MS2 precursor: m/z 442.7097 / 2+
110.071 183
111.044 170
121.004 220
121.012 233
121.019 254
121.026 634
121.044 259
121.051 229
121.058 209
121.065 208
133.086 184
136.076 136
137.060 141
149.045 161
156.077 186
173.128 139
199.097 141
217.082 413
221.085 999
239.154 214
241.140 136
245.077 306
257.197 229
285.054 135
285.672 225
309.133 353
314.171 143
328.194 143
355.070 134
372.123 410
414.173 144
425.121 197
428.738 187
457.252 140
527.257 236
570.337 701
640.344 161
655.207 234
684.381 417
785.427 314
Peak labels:
- y1, 156.077
- y4, 414.173
- y5, 527.257
- y6, 640.344
- b2, 245.077
- a2, 217.082
- immonium H, 110.071
Matches:
1) DELINSGH (prob. 98%)
Modified residues: none
Elemental formula: C36H57N11O15
Intensity explained: 16%
Species: Homo sapiens
Observed mass: 883.405 Da
Stretches of unproven order: D1-E2, N5-G7

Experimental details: Species sampled: Homo sapiens. Sample conditions: material: primary tumor tissue (large intestine); clinical group: colorectal adenocarcinoma; extract: HLA class I peptides (W6/32 immunoprecipitation). Sample preparation did not include digestion with a protease. The instrument used was Orbitrap Ascend.